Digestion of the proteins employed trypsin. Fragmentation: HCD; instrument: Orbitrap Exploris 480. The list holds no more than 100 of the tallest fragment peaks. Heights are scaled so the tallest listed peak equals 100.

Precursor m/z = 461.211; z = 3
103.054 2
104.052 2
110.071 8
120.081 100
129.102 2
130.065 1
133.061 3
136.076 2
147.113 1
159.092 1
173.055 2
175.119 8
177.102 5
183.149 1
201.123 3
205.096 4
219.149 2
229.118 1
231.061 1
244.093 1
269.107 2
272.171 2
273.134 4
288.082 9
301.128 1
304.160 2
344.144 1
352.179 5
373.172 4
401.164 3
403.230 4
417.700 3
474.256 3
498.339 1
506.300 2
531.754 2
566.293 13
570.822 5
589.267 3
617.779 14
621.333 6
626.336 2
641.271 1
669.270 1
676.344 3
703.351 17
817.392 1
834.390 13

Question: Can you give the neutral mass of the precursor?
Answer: Taking the proton mass 1.00728 off the m/z and then multiplying by 3 gives 1380.611 Da.

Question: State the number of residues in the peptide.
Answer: It contains 11 residues.

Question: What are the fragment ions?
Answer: 120.081 Imm-F | 703.351 y5 | 617.779 y10²⁺ | 566.293 y4 | 834.390 y6 | 288.082 GDD internal | 110.071 Imm-H | 175.119 y1 | 177.102 a2 | 352.179 y5²⁺ | 273.134 HY-CO internal | 205.096 b2 | 403.230 y3 | 201.123 DI-CO internal | 401.164 GDDI internal | 589.267 y9²⁺ | 417.700 y6²⁺ | 136.076 Imm-Y | 531.754 y8²⁺ | 104.052 Imm-M | 173.055 GD internal | 304.160 y2 | 269.107 MH internal | 344.144 DDI internal | 301.128 HY internal | 231.061 DD internal | 229.118 DI internal

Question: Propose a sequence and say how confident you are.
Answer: FGDDIMHYVER
Estimated confidence: high

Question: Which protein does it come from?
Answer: Protein translocase subunit SecA (secA, Q1MB97, Rhizobium johnstonii), residues 749 to 759; the same sequence is also encoded elsewhere (other genes: 1).

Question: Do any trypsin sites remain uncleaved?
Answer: Zero missed sites.

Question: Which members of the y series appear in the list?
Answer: y1, y2, y3, y4, y5, y6, y8, y9 and y10.